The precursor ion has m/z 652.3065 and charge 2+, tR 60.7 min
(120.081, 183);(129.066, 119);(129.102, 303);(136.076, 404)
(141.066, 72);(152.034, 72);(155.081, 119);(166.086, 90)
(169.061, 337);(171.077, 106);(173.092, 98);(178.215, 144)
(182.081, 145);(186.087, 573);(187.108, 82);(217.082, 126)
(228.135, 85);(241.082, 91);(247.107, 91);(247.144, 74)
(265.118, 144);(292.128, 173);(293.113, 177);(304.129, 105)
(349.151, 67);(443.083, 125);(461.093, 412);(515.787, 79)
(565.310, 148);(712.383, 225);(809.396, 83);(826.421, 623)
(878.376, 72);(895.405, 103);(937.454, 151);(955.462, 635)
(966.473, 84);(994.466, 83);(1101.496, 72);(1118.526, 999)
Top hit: GQYENFRVQY [99%]
Chemical formula: C59H82N16O18; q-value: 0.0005; Protein match: Zinc finger CCCH domain-containing protein 18 (ZC3H18, Q86VM9); Location: 383-392; Precursor neutral mass: 1302.598 Da; Order not shown by the fragments: G1-Q2
Assignments:
y1 182.081
y4 565.310
y5 712.383
y6 826.421
y7 955.462
y8 1118.526
b2 186.087
b3 349.151
b7 895.405
b8 994.466
y2-H2O 292.128
y2-NH3 293.113
y6-NH3 809.396
y7-H2O 937.454
y8-NH3 1101.496
b2-NH3 169.061
b7-NH3 878.376
a8 966.473
int VQ 228.135
imm(F) 120.081
imm(Y) 136.076

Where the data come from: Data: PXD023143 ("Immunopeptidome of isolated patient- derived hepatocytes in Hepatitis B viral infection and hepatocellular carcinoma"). Species sampled: Homo sapiens. Conditions of this sample: extract: HLA-I bound peptides (immunoprecipitation). The peptides were measured without protease digestion. Acquisition: HCD on Orbitrap Fusion Lumos.